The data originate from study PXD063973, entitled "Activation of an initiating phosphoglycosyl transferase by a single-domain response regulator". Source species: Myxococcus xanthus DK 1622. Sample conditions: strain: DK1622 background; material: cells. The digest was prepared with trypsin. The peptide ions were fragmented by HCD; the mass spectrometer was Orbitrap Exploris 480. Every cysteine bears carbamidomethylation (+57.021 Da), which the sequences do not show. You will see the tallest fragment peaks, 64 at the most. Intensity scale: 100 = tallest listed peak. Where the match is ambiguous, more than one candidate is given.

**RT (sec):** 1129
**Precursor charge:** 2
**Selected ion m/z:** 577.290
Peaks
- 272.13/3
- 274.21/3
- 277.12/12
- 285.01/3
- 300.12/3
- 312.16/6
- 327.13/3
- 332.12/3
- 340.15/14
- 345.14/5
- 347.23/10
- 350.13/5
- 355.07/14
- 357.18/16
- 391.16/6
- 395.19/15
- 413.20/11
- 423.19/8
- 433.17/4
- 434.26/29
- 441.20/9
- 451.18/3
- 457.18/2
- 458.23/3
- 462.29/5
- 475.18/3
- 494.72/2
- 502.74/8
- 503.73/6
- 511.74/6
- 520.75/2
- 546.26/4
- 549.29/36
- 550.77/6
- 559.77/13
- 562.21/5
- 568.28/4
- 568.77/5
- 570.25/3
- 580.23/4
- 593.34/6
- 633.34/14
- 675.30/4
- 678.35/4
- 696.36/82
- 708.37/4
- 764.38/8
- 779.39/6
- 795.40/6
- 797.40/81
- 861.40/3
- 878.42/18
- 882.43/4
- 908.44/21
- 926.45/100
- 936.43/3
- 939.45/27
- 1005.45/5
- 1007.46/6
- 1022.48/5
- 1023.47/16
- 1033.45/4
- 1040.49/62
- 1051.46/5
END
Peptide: LNETFDSISK
P(correct): 99%
Formula: C50H80N12O19
Calculated monoisotopic mass: 1152.5663 Da
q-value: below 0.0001
Residues whose order the peaks leave open: I8-K10
Fragment annotation: NET-H2O internal at 327.13; FDS-H2O internal at 332.12; b3-NH3+ at 340.15; NET internal at 345.14; y3+ at 347.23; FDS internal at 350.13; b3+ at 357.18; y4+ at 434.26; b4-NH3+ at 441.20; TFDS internal at 451.18; b4+ at 458.23; y9-H2O++ at 511.74; y9++ at 520.75; y5+ at 549.29; p-H2O++ at 568.28; p-NH3++ at 568.77; y6-H2O+ at 678.35; y6+ at 696.36; y7-H2O+ at 779.39; y7+ at 797.40; y8-H2O+ at 908.44; y8+ at 926.45; y9-H2O+ at 1022.48; y9-NH3+ at 1023.47; y9+ at 1040.49